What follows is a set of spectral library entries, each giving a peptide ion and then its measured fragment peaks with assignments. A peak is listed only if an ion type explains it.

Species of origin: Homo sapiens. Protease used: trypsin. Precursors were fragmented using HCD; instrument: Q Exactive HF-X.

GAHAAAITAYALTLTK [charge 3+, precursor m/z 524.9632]
110.072	50	imm H
129.102	37	y_1-H2O
136.076	100	imm Y
147.113	15	y_1
248.159	15	y_2
266.125	10	b_3
361.242	12	y_3
408.199	19	b_5
462.291	29	y_4
479.233	51	b_6
575.378	31	y_5
646.410	27	y_6
675.351	21	b_8-H2O
746.404	28	b_9-H2O
809.477	28	y_7
880.510	19	y_8
Estimated probability: 0.99

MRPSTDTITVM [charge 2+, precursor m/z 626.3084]
104.053	7	imm M
150.058	31	y_1
173.129	100	TV-CO internal
197.128	21	TI-H2O internal
201.123	46	TV internal
215.139	9	TI internal
249.127	28	y_2
271.121	9	b_2-NH3
288.149	13	b_2
386.177	8	b_7-H2O^2+
395.181	21	b_7^2+
442.715	5	b_8-H2O^2+
493.242	39	b_9-H2O^2+
502.247	21	b_9^2+
688.306	34	b_6
771.349	13	b_7-H2O
789.357	60	b_7
874.440	19	a_8
902.438	26	b_8
975.490	10	a_9
985.477	81	b_9-H2O
1003.490	30	b_9
1074.557	9	a_10
1102.548	6	b_10
Estimated probability: 0.99

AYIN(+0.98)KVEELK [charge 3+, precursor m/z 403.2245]
129.102	31	y_1-H2O
130.086	12	y_1-NH3
136.076	100	imm Y
147.113	16	y_1
201.123	6	IN(+0.98)-CO internal
207.113	56	a_2
229.118	5	IN(+0.98) internal
235.108	9	b_2
244.129	8	N(+0.98)K internal
249.160	14	YI-CO internal
260.197	18	y_2
277.154	3	YI internal
358.160	5	VEE internal
364.711	3	y_6-NH3^2+
371.229	4	y_3-H2O
373.226	9	y_6^2+
389.242	3	y_3
421.733	4	y_7-H2O^2+
422.224	3	y_7-NH3^2+
430.738	15	y_7^2+
486.258	3	KVEE internal
487.281	15	y_8^2+
518.284	11	y_4
568.811	5	y_9^2+
617.350	16	y_5
745.442	10	y_6
860.472	29	y_7
Estimated probability: 0.99

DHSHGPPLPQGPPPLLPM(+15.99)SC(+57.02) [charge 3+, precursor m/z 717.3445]
133.043	6	imm C(cam)
179.049	47	y_1
195.114	4	PP internal
217.101	5	PM(+15.99)-CO internal
226.119	10	PQ internal
245.095	66	PM(+15.99) internal
248.069	9	y_2-H2O
253.094	6	b_2
266.081	62	y_2
283.140	10	PQG internal
308.197	9	PPL internal
332.127	24	PM(+15.99)S internal
364.659	7	b_7^2+
405.252	11	PPLP internal
413.116	7	y_3
421.201	11	b_8^2+
421.280	8	PPLL internal
446.169	26	y_4-CH4SO
469.729	5	b_9^2+
477.183	5	b_4
492.159	18	y_4-H2O
510.169	100	y_4
518.334	15	PPPLL internal
533.761	4	b_10^2+
562.264	13	b_11^2+
602.278	4	b_12-NH3^2+
610.794	19	b_12^2+
623.250	5	y_5
650.809	8	b_13-NH3^2+
699.336	4	b_14-NH3^2+
707.848	16	b_14^2+
764.390	39	b_15^2+
820.930	30	b_16^2+
823.382	5	b_8-H2O
841.395	55	b_8
866.441	4	y_8-CH4SO
1066.510	15	b_10
1084.526	4	y_10
1123.528	20	b_11
1220.579	6	b_12
1640.839	4	b_16
Estimated probability: 0.95